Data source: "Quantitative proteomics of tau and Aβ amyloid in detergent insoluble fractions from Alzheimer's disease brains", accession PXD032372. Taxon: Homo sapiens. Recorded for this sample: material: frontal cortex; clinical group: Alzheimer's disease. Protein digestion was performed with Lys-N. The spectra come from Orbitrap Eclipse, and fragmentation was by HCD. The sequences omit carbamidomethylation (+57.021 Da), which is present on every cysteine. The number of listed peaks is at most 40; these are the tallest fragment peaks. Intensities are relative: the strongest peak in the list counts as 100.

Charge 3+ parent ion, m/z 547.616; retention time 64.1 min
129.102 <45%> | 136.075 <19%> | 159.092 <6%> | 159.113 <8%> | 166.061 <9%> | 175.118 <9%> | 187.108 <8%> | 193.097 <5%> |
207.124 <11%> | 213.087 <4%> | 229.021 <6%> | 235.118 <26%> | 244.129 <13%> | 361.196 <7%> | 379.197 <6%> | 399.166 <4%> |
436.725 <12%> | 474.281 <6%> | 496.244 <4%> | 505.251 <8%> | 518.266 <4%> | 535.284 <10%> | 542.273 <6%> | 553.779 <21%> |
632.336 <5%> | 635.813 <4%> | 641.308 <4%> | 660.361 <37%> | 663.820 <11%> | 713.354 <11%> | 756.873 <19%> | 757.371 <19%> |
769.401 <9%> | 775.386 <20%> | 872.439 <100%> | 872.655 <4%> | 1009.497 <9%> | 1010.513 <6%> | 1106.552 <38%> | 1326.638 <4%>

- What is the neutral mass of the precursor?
  By the relation M = (m/z − 1.00728) × 3, M is 1639.826 Da.

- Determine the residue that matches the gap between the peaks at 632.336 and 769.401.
  The observed gap, 137.065, agrees with the residue mass of histidine (H), 137.059.

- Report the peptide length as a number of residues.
  13 residues.

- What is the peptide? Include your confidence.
  KSVGYPHPDWIWR, probability 99%

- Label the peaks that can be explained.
  136.075 [immonium Y], 159.092 [immonium W], 159.113 [internal SV-CO], 175.118 [y1], 187.108 [internal SV], 207.124 [internal PH-CO], 213.087 [internal PD], 235.118 [internal PH], 244.129 [internal SVG], 361.196 [y2], 399.166 [internal PDW], 436.725 [y6²⁺], 474.281 [y3], 496.244 [y7-H2O²⁺], 505.251 [y7²⁺], 518.266 [b5-NH3], 535.284 [b5], 553.779 [y8²⁺], 632.336 [b6], 660.361 [y4], 663.820 [y10²⁺], 713.354 [y11²⁺], 756.873 [y12²⁺], 757.371 [y5-H2O], 769.401 [b7], 775.386 [y5], 872.439 [y6], 1009.497 [y7], 1106.552 [y8], 1326.638 [y10]

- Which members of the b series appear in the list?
  b5, b6 and b7.